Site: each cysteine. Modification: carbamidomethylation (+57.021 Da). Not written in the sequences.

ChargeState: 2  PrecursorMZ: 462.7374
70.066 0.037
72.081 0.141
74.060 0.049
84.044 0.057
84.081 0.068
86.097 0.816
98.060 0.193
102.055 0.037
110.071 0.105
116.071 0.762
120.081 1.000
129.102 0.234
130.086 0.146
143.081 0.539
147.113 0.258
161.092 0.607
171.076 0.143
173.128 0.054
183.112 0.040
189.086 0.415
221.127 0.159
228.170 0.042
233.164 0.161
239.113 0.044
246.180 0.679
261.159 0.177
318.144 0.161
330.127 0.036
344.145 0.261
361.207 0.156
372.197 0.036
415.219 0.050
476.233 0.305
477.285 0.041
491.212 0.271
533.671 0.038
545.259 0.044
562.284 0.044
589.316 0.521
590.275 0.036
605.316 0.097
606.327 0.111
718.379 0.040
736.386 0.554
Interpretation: STFLDDVK
Probability correct: 99%
Elemental formula: C41H65N9O15
Calculated monoisotopic mass: 923.4600 Da
Mass error: +0.3 ppm
Bond coverage: 6 of 7
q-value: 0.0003
Observed mass: 923.460 Da
Ion assignments: immonium V at 72.08, immonium T at 74.06, immonium K-17 at 84.08, immonium L/I at 86.10, immonium F at 120.08, y(1)-18 at 129.10, y(1)-17 at 130.09, y(1) at 147.11, a(2) at 161.09, b(2)-18 at 171.08, b(2) at 189.09, y(2)-18 at 228.17, internal-FL-28 at 233.16, y(2) at 246.18, internal-FL at 261.16, b(3)-18 at 318.14, internal-DDV at 330.13, internal-LDD at 344.15, y(3) at 361.21, y(4) at 476.23, internal-FLDD at 491.21, y(5) at 589.32, y(6)-18 at 718.38, y(6) at 736.39

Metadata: Proteolysis: trypsin. Mass spectrometer: Q Exactive Plus.